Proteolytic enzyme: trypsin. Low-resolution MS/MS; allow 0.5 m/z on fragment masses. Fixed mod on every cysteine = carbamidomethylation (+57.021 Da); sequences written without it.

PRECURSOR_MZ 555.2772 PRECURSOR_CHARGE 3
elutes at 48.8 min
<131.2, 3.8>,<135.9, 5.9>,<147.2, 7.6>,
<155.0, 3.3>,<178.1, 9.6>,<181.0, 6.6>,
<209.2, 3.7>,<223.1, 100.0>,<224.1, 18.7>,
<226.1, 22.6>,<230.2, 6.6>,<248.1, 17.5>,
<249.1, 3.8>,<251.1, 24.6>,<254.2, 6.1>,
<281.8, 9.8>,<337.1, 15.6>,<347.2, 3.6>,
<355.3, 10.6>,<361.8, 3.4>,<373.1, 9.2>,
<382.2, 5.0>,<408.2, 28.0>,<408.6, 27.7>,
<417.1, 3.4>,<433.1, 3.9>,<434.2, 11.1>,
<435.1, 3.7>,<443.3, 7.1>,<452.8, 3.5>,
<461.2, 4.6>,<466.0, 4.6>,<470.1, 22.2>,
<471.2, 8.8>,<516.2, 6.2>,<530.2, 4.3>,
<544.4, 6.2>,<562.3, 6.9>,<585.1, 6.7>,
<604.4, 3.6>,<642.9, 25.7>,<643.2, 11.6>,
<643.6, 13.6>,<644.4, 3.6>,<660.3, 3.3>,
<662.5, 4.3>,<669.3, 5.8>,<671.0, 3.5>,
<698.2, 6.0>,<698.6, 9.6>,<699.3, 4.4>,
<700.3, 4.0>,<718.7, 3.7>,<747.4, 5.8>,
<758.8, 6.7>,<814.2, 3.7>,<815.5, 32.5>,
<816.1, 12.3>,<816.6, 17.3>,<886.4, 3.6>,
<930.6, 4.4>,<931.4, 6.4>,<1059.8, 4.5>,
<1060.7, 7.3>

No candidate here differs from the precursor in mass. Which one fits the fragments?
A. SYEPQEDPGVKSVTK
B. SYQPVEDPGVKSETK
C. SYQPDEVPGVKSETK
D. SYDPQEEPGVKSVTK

It's A: SYEPQEDPGVKSVTK.

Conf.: 99%
Fragment annotation: 135.9 -> imm(Y), 147.2 -> y1, 223.1 -> a2, 230.2 -> y2-H2O, 248.1 -> y2, 251.1 -> b2, 281.8 -> y5++, 347.2 -> y3, 408.2 -> y8++, 434.2 -> y4, 435.1 -> y4 isotope, 530.2 -> y10++, 544.4 -> y5-H2O, 562.3 -> y5, 642.9 -> y12++, 698.6 -> y13-H2O++, 815.5 -> y8, 930.6 -> y9